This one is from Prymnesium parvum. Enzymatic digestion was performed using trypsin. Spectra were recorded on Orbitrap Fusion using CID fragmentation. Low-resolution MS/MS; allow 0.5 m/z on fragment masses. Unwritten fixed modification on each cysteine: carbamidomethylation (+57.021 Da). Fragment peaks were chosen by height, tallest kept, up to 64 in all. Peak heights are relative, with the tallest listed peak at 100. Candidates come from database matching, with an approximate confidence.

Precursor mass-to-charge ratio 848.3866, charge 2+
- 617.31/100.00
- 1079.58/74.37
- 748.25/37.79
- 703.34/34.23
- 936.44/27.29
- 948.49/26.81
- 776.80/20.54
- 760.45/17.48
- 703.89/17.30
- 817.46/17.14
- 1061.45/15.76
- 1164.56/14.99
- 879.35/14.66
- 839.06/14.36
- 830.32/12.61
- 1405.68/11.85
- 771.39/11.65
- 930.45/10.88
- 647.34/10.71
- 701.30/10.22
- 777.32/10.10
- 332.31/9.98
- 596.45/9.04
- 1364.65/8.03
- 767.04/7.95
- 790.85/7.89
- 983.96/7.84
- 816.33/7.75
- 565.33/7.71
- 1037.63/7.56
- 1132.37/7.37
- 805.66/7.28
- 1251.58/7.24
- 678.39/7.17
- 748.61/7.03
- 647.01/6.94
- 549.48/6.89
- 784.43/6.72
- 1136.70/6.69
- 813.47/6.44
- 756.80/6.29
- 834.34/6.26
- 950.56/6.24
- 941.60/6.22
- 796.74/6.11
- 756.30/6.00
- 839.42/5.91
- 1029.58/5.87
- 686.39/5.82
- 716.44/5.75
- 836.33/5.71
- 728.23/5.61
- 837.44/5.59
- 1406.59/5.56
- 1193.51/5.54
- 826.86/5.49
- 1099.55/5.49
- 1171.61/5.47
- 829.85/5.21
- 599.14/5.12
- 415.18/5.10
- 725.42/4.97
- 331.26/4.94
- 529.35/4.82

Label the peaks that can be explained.
617.31 [y6] | 1079.58 [b10] | 748.25 [y7] | 936.44 [y9] | 948.49 [b9] | 760.45 [b7] | 817.46 [b8] | 1061.45 [b10-H2O] | 1164.56 [y11] | 879.35 [y8] | 930.45 [b9-H2O] | 647.34 [b6] | 332.31 [b3] | 1364.65 [y13] | 1251.58 [y12] | 839.42 [precursor-H2O++] | 415.18 [y4-H2O]

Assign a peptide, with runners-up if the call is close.
ALM(ox)LSDLGMMPSNDGK
Match confidence: firm
Other possibilities: none close

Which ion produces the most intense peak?
The peak at m/z 617.31 is assigned to y6, which represents the last 6 residues (PSNDGK), charge 1+.

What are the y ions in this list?
y6, y7, y8, y9, y11, y12 and y13.

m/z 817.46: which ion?
That's b8 at m/z 817.46, in other words the first 8 residues (ALMLSDLG), charge 1+.

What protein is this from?
Ribosome recycling factor domain-containing protein (AB1Y20_008078, A0AB34IVU5), residues 132 to 147.